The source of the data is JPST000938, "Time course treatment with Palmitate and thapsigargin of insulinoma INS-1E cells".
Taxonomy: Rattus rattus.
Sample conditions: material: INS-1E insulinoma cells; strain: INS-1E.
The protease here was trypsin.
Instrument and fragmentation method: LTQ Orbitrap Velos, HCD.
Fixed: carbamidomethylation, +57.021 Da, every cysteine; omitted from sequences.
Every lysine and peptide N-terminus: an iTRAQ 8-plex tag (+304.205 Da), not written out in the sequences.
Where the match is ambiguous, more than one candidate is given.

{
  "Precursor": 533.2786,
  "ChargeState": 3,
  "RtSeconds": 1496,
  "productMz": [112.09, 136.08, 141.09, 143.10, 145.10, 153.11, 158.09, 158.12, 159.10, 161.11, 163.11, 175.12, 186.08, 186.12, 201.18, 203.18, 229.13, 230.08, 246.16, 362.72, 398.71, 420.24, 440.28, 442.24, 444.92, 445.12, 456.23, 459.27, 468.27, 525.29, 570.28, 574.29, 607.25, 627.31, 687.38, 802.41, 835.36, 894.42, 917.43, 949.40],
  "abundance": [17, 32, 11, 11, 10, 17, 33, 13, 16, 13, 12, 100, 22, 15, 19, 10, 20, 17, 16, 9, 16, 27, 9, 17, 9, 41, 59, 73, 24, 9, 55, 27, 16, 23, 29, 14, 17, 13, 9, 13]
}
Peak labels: 112.09 immonium R-NH3; 136.08 immonium Y; 158.09 y1-NH3; 175.12 y1; 229.13 y2-NH3; 230.08 DN internal; 246.16 y2; 398.71 b4++; 440.28 a1; 442.24 y4-NH3; 456.23 b5++; 459.27 y4; 468.27 b1; 525.29 b2; 570.28 b7++; 574.29 y5; 627.31 b8++; 687.38 y6; 802.41 y7; 894.42 b5-NH3; 917.43 y8
First choice: YGRDDIDNVAR
Estimated confidence: confident
PTMs: only the fixed ones | Measured neutral mass: 1596.814 Da